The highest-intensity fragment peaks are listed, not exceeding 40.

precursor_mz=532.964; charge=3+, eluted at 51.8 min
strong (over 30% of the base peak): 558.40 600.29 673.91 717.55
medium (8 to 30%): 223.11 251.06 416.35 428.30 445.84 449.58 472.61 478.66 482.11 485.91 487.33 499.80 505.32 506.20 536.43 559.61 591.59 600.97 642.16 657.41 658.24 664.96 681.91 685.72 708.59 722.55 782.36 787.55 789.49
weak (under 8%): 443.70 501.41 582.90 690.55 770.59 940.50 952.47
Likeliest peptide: YSM[+15.9949]QTSLIVAALKR
Probability: 99%
Alternatives: -
PTMs: oxidation on M3; Molecular formula: C70H121N19O21S; Explained intensity: 60%; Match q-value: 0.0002; Neutral mass: 1595.870 Da
Fragment ions:
- y3, 416.35
- y4, 487.33
- y5, 558.40
- y6, 657.41
- y7, 770.59
- y9²⁺, 485.91
- y10²⁺, 536.43
- y11²⁺, 600.29
- y12²⁺, 673.91
- y13²⁺, 717.55
- y13³⁺, 478.66
- b2, 251.06
- b8, 940.50
- y12-H2O³⁺, 443.70
- y13-H2O²⁺, 708.59
- a2, 223.11
- b11²⁺ or y11-H2O²⁺, 591.59
- y6 13C, 658.24

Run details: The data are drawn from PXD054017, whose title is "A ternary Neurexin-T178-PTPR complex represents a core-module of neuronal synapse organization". Species in the dataset: Mus musculus and Rattus norvegicus. Experimental condition: material: brain membrane fraction; treatment: affinity purification with anti-GBRG2; method: Orbitrap Elite, CID top10. enzyme=trypsin. Fragments were measured at unit resolution, so match them within 0.5 m/z.